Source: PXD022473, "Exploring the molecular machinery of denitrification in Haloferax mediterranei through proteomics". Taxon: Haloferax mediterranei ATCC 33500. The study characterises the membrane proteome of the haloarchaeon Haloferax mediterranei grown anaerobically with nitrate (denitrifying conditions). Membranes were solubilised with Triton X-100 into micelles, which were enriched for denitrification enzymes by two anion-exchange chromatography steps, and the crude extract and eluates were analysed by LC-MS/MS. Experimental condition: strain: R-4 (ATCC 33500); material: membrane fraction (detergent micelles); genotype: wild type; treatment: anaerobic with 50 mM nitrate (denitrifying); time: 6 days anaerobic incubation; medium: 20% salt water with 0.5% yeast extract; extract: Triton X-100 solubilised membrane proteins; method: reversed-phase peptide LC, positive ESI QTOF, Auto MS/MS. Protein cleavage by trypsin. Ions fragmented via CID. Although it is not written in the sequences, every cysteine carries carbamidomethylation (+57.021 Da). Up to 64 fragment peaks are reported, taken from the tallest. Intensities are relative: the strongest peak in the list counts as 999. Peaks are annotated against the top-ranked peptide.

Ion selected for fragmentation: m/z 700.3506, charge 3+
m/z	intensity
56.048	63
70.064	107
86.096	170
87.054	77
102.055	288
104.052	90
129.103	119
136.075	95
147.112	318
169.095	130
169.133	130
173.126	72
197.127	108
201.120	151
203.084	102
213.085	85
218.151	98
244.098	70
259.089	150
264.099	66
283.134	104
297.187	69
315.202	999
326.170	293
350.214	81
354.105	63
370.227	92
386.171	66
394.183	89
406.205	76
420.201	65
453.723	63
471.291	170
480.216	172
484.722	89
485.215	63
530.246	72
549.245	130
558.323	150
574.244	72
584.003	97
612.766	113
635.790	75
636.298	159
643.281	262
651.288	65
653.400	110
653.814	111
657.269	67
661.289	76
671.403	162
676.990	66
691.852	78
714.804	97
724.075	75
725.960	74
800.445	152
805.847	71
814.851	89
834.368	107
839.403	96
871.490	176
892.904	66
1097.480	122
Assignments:
mz,ion
147.112,y1+ +K
218.151,y2+ +A
315.202,y3+ +P
471.291,y5+ +GV
558.323,y6+ +S
671.403,y7+ +I
800.445,y8+ +E
871.490,y9+ +A
480.216,b5+
643.281,b6+ +Y
839.403,b8+ +PV
420.201,b8++
484.722,b9++ +E
1097.480,b10+ +E
549.245,b10++
714.804,b13++ +MAE
814.851,b15++ +IS
892.904,b17++ +GV
129.103,y1-H2O+
201.120,y2-NH3+
653.400,y7-H2O+
805.847,b15-H2O++
834.368,b16-H2O++
169.095,int(PA)
169.133,int(PV-CO)
197.127,int(PV)
203.084,int(MA)
259.089,int(EE)
326.170,int(PVE)
70.064,imm. P
86.096,imm. L/I
102.055,imm. E
104.052,imm. M
136.075,imm. Y
Best hit: GHVADYPVEEMAEISGVPAK
Confidence: probable
Formula: C92H143N23O31S
Mass error: +12.3 ppm
Intensity explained: 70%
Neutral mass: 2098.030 Da
Order taken from the database: G1-D5, P7-V8, G16-V17